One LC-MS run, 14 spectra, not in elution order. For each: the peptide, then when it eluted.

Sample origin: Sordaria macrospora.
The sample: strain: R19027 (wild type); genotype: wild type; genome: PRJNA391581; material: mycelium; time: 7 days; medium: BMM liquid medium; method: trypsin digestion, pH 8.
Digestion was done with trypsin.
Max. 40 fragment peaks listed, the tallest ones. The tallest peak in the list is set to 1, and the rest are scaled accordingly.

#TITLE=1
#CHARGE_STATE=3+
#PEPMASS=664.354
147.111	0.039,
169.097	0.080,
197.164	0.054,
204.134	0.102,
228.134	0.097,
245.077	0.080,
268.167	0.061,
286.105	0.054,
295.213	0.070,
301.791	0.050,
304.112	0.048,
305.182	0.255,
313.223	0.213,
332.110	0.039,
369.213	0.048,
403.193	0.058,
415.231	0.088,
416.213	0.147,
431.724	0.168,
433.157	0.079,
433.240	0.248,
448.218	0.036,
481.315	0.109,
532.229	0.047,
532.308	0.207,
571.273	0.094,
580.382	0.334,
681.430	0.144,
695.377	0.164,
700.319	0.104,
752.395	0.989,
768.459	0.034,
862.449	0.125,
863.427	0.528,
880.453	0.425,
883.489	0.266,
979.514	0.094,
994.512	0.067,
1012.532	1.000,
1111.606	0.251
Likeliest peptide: KALPAVTSDEVQGYVQTGK
Posterior probability: 0.99
Peak annotations: 147.111 -> y1 | 169.097 -> int PA | 204.134 -> y2 | 228.134 -> int VQ | 245.077 -> int DE | 268.167 -> int PAV | 286.105 -> int TSD-H2O | 295.213 -> b3-H2O | 304.112 -> int TSD | 305.182 -> y3 | 313.223 -> b3 | 332.110 -> int SDE | 369.213 -> int PAVT | 415.231 -> y4-H2O | 416.213 -> y4-NH3 | 431.724 -> y8-H2O²⁺ | 433.157 -> int TSDE | 433.240 -> y4 | 448.218 -> int VQGY | 481.315 -> b5 | 532.308 -> y5 | 571.273 -> int PAVTSD | 580.382 -> b6 | 681.430 -> b7 | 695.377 -> y6 | 752.395 -> y7 | 768.459 -> b8 | 862.449 -> y8-H2O | 863.427 -> y8-NH3 | 880.453 -> y8 | 883.489 -> b9 | 979.514 -> y9 | 994.512 -> b10-H2O | 1012.532 -> b10 | 1111.606 -> b11
tR = 40.6 min

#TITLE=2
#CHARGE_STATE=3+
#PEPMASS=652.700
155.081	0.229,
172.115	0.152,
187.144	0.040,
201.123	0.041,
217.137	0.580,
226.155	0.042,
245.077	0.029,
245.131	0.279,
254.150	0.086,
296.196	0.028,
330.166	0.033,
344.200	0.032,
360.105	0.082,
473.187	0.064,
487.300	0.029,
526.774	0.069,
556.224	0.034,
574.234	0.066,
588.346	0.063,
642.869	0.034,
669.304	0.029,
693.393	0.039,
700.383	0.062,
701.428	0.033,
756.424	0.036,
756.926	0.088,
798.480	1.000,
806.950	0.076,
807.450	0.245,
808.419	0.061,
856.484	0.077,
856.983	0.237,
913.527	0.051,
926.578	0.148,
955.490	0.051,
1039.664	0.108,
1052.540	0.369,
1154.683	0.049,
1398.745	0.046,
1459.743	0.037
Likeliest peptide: MLVTLDEDLKPLTVNVR
Posterior probability: 0.99
Peak annotations: 201.123 -> int VT | 217.137 -> a2 | 226.155 -> int KP | 245.077 -> int DE | 245.131 -> b2 | 330.166 -> int TLD | 344.200 -> b3 | 360.105 -> int DED | 473.187 -> int LDED | 487.300 -> y4 | 588.346 -> y5 | 701.428 -> y6 | 756.424 -> y13²⁺ | 798.480 -> y7 | 806.950 -> y14²⁺ | 856.484 -> y15²⁺ | 926.578 -> y8 | 1039.664 -> y9 | 1154.683 -> y10 | 1398.745 -> y12
Probable second peptide in the scan: PGVPFDAFTNLK (2+, m/z 653.35): 155.081 -> b2 | 254.150 -> b3 | 693.393 -> y6 | 808.419 -> y7 | 955.490 -> y8 | 1052.540 -> y9
tR = 70.5 min

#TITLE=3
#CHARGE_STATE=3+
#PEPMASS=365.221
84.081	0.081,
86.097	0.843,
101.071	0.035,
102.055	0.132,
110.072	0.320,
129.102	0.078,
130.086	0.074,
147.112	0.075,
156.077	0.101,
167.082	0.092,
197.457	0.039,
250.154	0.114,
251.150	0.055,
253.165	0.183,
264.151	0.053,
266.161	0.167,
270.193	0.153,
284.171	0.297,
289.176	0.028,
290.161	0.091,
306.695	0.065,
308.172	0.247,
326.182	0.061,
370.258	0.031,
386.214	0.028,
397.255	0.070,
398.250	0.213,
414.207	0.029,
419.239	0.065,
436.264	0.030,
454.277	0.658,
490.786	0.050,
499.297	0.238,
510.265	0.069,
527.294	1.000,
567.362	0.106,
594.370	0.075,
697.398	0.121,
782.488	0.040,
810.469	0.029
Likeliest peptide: LRQELGLHK
Posterior probability: 0.99
Peak annotations: 84.081 -> immonium K-NH3 | 86.097 -> immonium L/I | 101.071 -> immonium Q | 102.055 -> immonium E | 110.072 -> immonium H | 129.102 -> y1-H2O | 130.086 -> y1-NH3 | 147.112 -> y1 | 251.150 -> int LH | 253.165 -> b2-NH3 | 264.151 -> b4²⁺ | 266.161 -> y2-H2O | 270.193 -> b2 | 284.171 -> y2 | 308.172 -> int GLH | 370.258 -> a3 | 397.255 -> y3 | 398.250 -> b3 | 414.207 -> int RQE | 436.264 -> y4-H2O | 454.277 -> y4 | 490.786 -> y8²⁺ | 499.297 -> a4 | 510.265 -> b4-NH3 | 527.294 -> b4 | 567.362 -> y5 | 697.398 -> b6
tR = 7.3 min

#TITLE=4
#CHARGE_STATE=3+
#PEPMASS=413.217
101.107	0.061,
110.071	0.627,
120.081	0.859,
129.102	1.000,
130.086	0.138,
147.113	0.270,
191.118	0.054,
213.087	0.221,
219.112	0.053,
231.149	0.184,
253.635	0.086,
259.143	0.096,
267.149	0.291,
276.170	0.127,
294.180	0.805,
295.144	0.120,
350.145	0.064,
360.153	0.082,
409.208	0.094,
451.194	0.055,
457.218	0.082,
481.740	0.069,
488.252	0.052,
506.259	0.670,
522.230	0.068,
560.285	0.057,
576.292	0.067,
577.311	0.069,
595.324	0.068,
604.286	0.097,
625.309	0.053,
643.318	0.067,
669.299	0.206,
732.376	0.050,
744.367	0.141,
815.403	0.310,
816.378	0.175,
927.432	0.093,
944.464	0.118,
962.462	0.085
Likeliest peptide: KFFATHPDFK
Posterior probability: 0.99
Peak annotations: 101.107 -> a1 | 110.071 -> immonium H | 120.081 -> immonium F | 129.102 -> y1-H2O | 130.086 -> y1-NH3 | 147.113 -> y1 | 191.118 -> int FA-CO | 213.087 -> int PD | 219.112 -> int FA | 253.635 -> y4²⁺ | 259.143 -> b2-NH3 | 267.149 -> int FF-CO | 276.170 -> b2 | 294.180 -> y2 | 295.144 -> int FF | 350.145 -> int HPD | 360.153 -> int PDF | 409.208 -> y3 | 451.194 -> int THPD | 457.218 -> int FATH | 481.740 -> y8²⁺ | 488.252 -> y4-H2O | 506.259 -> y4 | 577.311 -> b5-H2O | 595.324 -> b5 | 625.309 -> y5-H2O | 643.318 -> y5 | 732.376 -> b6 | 744.367 -> y6 | 815.403 -> y7 | 927.432 -> b8-NH3 | 944.464 -> b8 | 962.462 -> y8
tR = 22.0 min

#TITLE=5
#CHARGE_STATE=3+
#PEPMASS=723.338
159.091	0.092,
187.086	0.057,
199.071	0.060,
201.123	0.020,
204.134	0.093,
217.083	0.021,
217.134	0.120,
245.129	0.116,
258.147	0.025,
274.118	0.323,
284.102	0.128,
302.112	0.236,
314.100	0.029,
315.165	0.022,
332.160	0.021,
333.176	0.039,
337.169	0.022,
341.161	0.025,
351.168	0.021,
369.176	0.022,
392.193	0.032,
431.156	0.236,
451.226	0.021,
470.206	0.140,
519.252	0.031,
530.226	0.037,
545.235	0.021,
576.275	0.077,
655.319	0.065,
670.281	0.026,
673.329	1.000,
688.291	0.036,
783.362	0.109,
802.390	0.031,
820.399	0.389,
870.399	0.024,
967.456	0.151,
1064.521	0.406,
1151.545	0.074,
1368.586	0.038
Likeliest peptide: DWEVGTLSESPFFPGWEGK
Posterior probability: 0.99
Peak annotations: 159.091 -> immonium W | 199.071 -> int SE-H2O | 201.123 -> int LS | 204.134 -> y2 | 217.083 -> int SE | 217.134 -> int PF-CO | 245.129 -> int PF | 258.147 -> int VGT | 274.118 -> a2 | 284.102 -> b2-H2O | 302.112 -> b2 | 315.165 -> y3-H2O | 332.160 -> int SPF | 333.176 -> y3 | 337.169 -> y6²⁺ | 341.161 -> int PGW | 392.193 -> int PFF | 431.156 -> b3 | 470.206 -> int PGWE | 519.252 -> y4 | 530.226 -> b4 | 576.275 -> y5 | 655.319 -> y6-H2O | 670.281 -> b6-H2O | 673.329 -> y6 | 688.291 -> b6 | 783.362 -> b7-H2O | 802.390 -> y7-H2O | 820.399 -> y7 | 870.399 -> b8-H2O | 967.456 -> y8 | 1064.521 -> y9 | 1151.545 -> y10
tR = 99.8 min

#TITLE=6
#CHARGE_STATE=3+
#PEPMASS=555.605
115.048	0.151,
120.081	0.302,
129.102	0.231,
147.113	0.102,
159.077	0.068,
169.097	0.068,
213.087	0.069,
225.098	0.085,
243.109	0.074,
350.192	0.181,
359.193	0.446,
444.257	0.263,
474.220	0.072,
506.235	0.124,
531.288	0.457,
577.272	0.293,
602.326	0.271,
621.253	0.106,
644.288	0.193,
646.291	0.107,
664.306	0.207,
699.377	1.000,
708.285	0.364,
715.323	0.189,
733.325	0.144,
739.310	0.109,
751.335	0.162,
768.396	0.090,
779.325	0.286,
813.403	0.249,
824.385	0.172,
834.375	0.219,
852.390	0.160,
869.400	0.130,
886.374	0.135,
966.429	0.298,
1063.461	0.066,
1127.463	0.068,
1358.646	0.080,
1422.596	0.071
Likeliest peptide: RDSFASSTNPASPTAR
Posterior probability: 0.99
Peak annotations: 120.081 -> immonium F | 159.077 -> int AS | 169.097 -> int PA | 350.192 -> y7²⁺ | 444.257 -> y4 | 506.235 -> b4 | 531.288 -> y5 | 577.272 -> b5 | 602.326 -> y6 | 646.291 -> b6-H2O | 664.306 -> b6 | 699.377 -> y7 | 733.325 -> b7-H2O | 751.335 -> b7 | 824.385 -> a8 | 834.375 -> b8-H2O | 852.390 -> b8 | 966.429 -> b9
Probable second peptide in the scan: GGQASHSGGFASM[+15.9949]DPDK (3+, m/z 555.57): 147.113 -> y1 | 243.109 -> b3 | 359.193 -> y3 | 474.220 -> y4 | 621.253 -> y5 | 708.285 -> y6 | 739.310 -> b9 | 779.325 -> y7 | 886.374 -> b10 | 1127.463 -> y11 | 1422.596 -> y14
tR = 14.7 min

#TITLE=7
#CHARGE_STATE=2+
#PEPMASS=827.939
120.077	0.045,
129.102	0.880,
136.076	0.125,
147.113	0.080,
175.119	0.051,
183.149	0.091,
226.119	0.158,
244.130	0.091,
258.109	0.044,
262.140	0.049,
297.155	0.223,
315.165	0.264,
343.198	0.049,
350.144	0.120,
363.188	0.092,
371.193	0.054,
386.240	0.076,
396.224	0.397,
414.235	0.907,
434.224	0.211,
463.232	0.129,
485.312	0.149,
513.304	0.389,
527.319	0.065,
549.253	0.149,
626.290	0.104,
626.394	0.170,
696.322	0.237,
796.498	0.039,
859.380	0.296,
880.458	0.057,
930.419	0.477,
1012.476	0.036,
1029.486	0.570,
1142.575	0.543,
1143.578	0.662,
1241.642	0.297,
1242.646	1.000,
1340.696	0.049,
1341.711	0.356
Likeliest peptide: ADKVVIVAYFDATDK
Posterior probability: 0.99
Peak annotations: 129.102 -> y1-H2O | 136.076 -> immonium Y | 147.113 -> y1 | 244.130 -> y2-H2O | 262.140 -> y2 | 297.155 -> b3-H2O | 315.165 -> b3 | 343.198 -> int DKV | 363.188 -> y3 | 386.240 -> a4 | 396.224 -> b4-H2O | 414.235 -> b4 | 434.224 -> y4 | 485.312 -> a5 | 513.304 -> b5 | 549.253 -> y5 | 626.394 -> b6 | 696.322 -> y6 | 796.498 -> b8 | 859.380 -> y7 | 930.419 -> y8 | 1012.476 -> y9-NH3 | 1029.486 -> y9 | 1142.575 -> y10 | 1143.578 -> y10 M+1 | 1241.642 -> y11 | 1340.696 -> y12
tR = 56.4 min

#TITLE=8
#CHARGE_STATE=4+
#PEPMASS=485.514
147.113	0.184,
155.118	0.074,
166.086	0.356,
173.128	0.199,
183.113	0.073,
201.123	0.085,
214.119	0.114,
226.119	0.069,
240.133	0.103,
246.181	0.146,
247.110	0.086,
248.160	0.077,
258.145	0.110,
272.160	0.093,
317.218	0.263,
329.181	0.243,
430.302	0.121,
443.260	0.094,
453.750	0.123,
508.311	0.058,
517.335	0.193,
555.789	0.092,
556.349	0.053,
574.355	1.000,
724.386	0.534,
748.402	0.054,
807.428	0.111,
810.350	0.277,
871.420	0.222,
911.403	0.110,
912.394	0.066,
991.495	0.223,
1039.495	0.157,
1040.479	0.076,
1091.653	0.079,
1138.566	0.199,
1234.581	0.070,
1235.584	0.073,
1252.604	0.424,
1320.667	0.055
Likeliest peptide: VNKTPAHGEGFNIGSIAVK
Posterior probability: 0.99
Peak annotations: 147.113 -> y1 | 173.128 -> int SI-CO | 183.113 -> int SI-H2O | 201.123 -> int SI | 214.119 -> b2 | 240.133 -> int IGS-H2O | 246.181 -> y2 | 258.145 -> int IGS | 272.160 -> int SIA | 317.218 -> y3 | 329.181 -> int GSIA | 430.302 -> y4 | 443.260 -> b4 | 517.335 -> y5 | 556.349 -> y6-H2O | 574.355 -> y6 | 991.495 -> b10 | 1138.566 -> b11 | 1235.584 -> b12-NH3 | 1252.604 -> b12
tR = 35.0 min

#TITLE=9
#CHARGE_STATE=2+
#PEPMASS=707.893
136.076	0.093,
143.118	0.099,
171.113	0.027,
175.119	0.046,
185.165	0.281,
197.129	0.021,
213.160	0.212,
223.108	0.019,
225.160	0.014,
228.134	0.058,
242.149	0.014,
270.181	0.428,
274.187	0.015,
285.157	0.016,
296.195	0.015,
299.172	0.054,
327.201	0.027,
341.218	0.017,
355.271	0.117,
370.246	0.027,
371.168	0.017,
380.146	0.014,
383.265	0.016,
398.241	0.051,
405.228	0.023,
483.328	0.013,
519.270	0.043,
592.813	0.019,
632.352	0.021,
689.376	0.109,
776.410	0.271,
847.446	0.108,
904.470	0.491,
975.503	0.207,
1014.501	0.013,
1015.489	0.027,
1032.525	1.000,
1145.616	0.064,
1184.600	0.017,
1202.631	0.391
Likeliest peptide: IVGIGAGASGLNMVR
Posterior probability: 0.99
Peak annotations: 143.118 -> int GI-CO | 171.113 -> int GI | 175.119 -> y1 | 185.165 -> a2 | 213.160 -> b2 | 228.134 -> int LN | 242.149 -> int IGA | 270.181 -> b3 | 274.187 -> y2 | 285.157 -> int GLN | 299.172 -> int GIGA | 327.201 -> int VGIG | 355.271 -> a4 | 383.265 -> b4 | 405.228 -> y3 | 519.270 -> y4 | 592.813 -> y13-H2O²⁺ | 632.352 -> y5 | 689.376 -> y6 | 776.410 -> y7 | 847.446 -> y8 | 904.470 -> y9 | 975.503 -> y10 | 1032.525 -> y11 | 1145.616 -> y12 | 1202.631 -> y13
tR = 55.9 min

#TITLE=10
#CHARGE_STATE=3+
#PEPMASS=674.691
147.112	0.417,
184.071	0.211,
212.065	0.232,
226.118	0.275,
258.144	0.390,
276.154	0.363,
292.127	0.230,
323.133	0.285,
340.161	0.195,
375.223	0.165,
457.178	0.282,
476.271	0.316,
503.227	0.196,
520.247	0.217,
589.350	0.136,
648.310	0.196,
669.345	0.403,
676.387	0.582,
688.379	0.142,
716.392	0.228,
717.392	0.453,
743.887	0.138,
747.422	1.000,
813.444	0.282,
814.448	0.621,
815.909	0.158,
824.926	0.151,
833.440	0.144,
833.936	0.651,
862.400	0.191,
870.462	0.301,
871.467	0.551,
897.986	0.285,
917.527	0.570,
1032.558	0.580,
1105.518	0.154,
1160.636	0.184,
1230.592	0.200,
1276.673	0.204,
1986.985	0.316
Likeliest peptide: NNKYQVDKDGLASLTVEK
Posterior probability: 0.99
Peak annotations: 147.112 -> y1 | 212.065 -> b2-NH3 | 258.144 -> y2-H2O | 276.154 -> y2 | 292.127 -> int YQ | 340.161 -> b3-NH3 | 375.223 -> y3 | 476.271 -> y4 | 503.227 -> b4-NH3 | 520.247 -> b4 | 589.350 -> y5 | 648.310 -> b5 | 676.387 -> y6 | 747.422 -> y7 | 815.909 -> b15-NH3²⁺ | 824.926 -> y15-NH3²⁺ | 833.440 -> y15²⁺ | 862.400 -> b7 | 917.527 -> y9 | 1032.558 -> y10 | 1105.518 -> b9 | 1160.636 -> y11
tR = 34.0 min

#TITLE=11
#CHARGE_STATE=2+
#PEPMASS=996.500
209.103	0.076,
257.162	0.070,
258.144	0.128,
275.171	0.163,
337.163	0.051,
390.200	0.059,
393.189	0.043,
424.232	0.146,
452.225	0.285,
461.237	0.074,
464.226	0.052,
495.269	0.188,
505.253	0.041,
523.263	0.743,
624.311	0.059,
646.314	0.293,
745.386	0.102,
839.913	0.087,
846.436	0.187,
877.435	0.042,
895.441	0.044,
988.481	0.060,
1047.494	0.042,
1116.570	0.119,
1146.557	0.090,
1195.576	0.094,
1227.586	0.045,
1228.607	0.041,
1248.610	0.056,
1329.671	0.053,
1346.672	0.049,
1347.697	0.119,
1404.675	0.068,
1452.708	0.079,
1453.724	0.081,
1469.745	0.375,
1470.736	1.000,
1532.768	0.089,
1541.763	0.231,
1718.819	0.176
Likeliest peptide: SVQHAPQQGNVTVGQADQK
Posterior probability: 0.99
Peak annotations: 209.103 -> int HA | 257.162 -> y2-H2O | 258.144 -> y2-NH3 | 275.171 -> y2 | 337.163 -> int QHA | 390.200 -> y3 | 424.232 -> a4 | 452.225 -> b4 | 461.237 -> y4 | 495.269 -> a5 | 505.253 -> b5-H2O | 523.263 -> b5 | 624.311 -> b12²⁺ | 646.314 -> y6 | 745.386 -> y7 | 846.436 -> y8 | 1047.494 -> b10 | 1116.570 -> y11 | 1146.557 -> b11 | 1227.586 -> y12-NH3 | 1329.671 -> b13-NH3 | 1346.672 -> b13 | 1452.708 -> y14-NH3 | 1469.745 -> y14
tR = 11.3 min

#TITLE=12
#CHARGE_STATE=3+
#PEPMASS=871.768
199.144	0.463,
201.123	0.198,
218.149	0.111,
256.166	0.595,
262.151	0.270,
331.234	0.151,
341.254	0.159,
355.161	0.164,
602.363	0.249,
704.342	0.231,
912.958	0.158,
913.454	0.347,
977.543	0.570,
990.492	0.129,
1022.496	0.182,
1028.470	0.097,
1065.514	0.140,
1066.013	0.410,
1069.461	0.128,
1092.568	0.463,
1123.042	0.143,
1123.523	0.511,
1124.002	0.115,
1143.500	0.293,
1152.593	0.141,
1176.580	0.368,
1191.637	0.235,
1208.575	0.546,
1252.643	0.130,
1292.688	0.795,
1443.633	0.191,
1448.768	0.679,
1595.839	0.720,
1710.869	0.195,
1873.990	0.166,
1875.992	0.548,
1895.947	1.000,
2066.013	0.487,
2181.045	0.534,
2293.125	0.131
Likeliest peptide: VVGLDSM[+15.9949]ANDFGVTVDFLDRDLAK
Posterior probability: 0.99
Peak annotations: 199.144 -> b2 | 201.123 -> y2-NH3 | 218.149 -> y2 | 256.166 -> b3 | 331.234 -> y3 | 602.363 -> y5 | 912.958 -> y16²⁺ | 977.543 -> y8 | 1065.514 -> y19²⁺ | 1092.568 -> y9 | 1191.637 -> y10 | 1292.688 -> y11 | 1448.768 -> y13 | 1595.839 -> y14 | 1710.869 -> y15 | 1895.947 -> y17 | 2066.013 -> y19-CH4SO | 2181.045 -> y20-CH4SO
tR = 85.1 min

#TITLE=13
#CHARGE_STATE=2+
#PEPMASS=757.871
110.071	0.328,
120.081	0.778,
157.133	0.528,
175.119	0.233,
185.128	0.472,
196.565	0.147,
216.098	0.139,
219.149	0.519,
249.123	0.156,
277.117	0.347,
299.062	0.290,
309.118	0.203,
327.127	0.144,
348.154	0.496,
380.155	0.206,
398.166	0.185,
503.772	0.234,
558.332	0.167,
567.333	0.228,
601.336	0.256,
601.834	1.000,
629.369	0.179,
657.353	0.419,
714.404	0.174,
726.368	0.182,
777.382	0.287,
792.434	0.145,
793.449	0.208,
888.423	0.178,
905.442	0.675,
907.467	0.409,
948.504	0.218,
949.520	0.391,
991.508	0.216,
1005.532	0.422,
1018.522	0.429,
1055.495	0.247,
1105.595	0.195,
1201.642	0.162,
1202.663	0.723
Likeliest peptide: FEALM[+15.9949]DYAASRPK
Posterior probability: 0.99
Peak annotations: 120.081 -> immonium F | 249.123 -> a2 | 277.117 -> b2 | 348.154 -> b3 | 558.332 -> y5 | 629.369 -> y6 | 792.434 -> y7 | 907.467 -> y8
tR = 32.1 min

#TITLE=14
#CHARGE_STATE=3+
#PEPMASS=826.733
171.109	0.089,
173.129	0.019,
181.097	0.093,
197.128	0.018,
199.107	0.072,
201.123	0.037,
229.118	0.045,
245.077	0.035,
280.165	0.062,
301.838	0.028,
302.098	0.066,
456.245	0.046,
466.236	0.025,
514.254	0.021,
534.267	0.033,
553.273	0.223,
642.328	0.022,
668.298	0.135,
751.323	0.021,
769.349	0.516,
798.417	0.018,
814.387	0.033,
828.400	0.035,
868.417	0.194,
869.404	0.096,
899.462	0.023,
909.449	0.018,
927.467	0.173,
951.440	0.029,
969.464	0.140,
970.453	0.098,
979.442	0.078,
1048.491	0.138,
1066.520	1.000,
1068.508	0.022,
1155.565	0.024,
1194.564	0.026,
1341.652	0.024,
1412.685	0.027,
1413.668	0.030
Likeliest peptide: IGLGDWWVLDEGAPTVTDSSGFR
Posterior probability: 0.99
Peak annotations: 173.129 -> int TV-CO | 181.097 -> int PT-H2O | 199.107 -> int PT | 201.123 -> int TV | 229.118 -> int LD | 245.077 -> int DE | 302.098 -> int DEG | 456.245 -> b5 | 466.236 -> y4 | 514.254 -> int PTVTD | 553.273 -> y5 | 642.328 -> b6 | 668.298 -> y6 | 751.323 -> y7-H2O | 769.349 -> y7 | 828.400 -> b7 | 868.417 -> y8 | 909.449 -> b8-H2O | 927.467 -> b8 | 951.440 -> y9-H2O | 969.464 -> y9 | 1048.491 -> y10-H2O | 1066.520 -> y10 | 1155.565 -> b10 | 1194.564 -> y12 | 1341.652 -> b12 | 1412.685 -> b13
tR = 105.2 min